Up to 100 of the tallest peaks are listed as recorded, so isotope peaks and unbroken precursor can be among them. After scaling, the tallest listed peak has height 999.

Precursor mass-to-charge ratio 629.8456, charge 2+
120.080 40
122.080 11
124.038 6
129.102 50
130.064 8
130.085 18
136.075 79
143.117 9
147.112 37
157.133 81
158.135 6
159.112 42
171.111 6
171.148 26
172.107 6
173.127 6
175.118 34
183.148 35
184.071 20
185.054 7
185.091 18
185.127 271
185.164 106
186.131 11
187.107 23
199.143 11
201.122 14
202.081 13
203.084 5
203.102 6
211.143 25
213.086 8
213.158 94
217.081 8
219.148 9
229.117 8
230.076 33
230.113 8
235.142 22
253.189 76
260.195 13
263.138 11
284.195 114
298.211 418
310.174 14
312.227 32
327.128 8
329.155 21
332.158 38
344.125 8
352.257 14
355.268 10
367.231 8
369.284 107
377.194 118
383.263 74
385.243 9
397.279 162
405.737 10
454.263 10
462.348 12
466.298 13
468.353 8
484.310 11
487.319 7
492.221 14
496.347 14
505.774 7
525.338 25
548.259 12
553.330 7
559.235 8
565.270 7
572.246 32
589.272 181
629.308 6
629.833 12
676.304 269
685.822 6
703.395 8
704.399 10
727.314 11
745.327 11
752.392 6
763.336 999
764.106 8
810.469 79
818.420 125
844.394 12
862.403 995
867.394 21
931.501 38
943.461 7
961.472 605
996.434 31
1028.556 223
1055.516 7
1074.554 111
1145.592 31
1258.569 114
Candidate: LAIVVSSPDMAR, 99%
Modifications: none
Elemental formula: C54H95N15O17S
Theoretical neutral mass: 1257.6751 Da
Bond coverage: 10 of 11
Precursor neutral mass: 1257.677 Da
Order not fixed by the main ion series: M10-A11
Annotation: [(175.12, "y1"), (377.19, "y3"), (492.22, "y4"), (589.27, "y5"), (676.30, "y6"), (763.34, "y7"), (862.40, "y8"), (961.47, "y9"), (1074.55, "y10"), (1145.59, "y11"), (185.13, "b2"), (298.21, "b3"), (397.28, "b4"), (496.35, "b5"), (572.25, "y5-NH3"), (745.33, "y7-H2O"), (844.39, "y8-H2O"), (943.46, "y9-H2O"), (157.13, "a2"), (369.28, "a4"), (468.35, "a5"), (159.11, "int(VS-CO)"), (171.15, "int(VV-CO)"), (185.09, "int(SP)"), (185.16, "int(IV-CO)"), (187.11, "int(VS)"), (199.14, "int(VV)"), (203.08, "int(MA)"), (213.09, "int(PD)"), (213.16, "int(IV)"), (284.20, "int(AIV)"), (312.23, "int(IVV)"), (344.13, "int(PDM)"), (383.26, "int(AIVV)"), (158.14, "a2 iso1"), (186.13, "b2 iso1")]

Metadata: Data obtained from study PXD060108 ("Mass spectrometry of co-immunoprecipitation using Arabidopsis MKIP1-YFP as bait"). The analysed material came from Arabidopsis thaliana. The sample: strain: Col-0; extract: anti-YFP co-immunoprecipitate. Digested with trypsin. Data acquired on Q Exactive. The peak lists were processed by MaxQuant, which moves fragments of known charge to their 1+ m/z.